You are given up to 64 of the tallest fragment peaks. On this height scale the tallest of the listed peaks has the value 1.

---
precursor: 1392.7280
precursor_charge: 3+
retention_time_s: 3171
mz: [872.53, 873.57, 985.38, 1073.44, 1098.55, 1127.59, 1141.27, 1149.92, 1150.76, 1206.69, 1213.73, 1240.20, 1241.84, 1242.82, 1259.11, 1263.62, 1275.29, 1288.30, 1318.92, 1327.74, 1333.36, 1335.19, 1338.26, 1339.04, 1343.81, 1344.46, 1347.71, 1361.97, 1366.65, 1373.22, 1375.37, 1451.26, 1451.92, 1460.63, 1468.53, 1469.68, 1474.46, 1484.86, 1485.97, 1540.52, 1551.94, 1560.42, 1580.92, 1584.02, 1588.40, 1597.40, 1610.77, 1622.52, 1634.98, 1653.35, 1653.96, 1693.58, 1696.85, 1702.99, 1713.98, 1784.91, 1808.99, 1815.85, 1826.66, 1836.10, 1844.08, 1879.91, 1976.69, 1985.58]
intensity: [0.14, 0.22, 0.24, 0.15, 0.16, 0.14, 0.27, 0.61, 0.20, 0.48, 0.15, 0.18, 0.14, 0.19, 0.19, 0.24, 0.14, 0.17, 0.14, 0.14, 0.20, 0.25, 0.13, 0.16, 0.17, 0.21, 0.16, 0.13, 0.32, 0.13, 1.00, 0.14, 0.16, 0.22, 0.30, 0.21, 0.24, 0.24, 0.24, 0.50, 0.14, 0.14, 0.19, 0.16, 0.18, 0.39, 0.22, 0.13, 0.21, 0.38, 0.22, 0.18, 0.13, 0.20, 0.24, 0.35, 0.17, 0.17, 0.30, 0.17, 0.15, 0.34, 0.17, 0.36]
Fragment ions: 1241.84 [y11], 1484.86 [y13], 1584.02 [y14], 1149.92 [y20(2+)], 1263.62 [y22(2+)], 1375.37 [y24(2+)], 1653.35 [y29(2+)], 872.53 [b8], 985.38 [b9], 1098.55 [b10], 1073.44 [b20(2+)], 1240.20 [b22(2+)], 1468.53 [b26(2+)], 1808.99 [b32(2+)], 1288.30 [b23-18(2+)], 1622.52 [b29-18(2+)], 1485.97 [y13 iso1]
Leading candidate: AHGNETYVLLNNTSHNIPLGWFNVKDLNVQNLGKEVK
Probability: 90%
Modifications: none
Formula: C187H291N53O56
Precursor mass error: +1.7 ppm
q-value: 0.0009
Precursor neutral mass: 4175.162 Da

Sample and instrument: Organism of origin: Staphylococcus aureus. The sample: genotype: wild type; treatment: albumin bait; extract: albumin pull-down. Cleaved with trypsin. Spectra were recorded on LTQ Orbitrap Elite using CID fragmentation. Fragment tolerance: 0.5 m/z.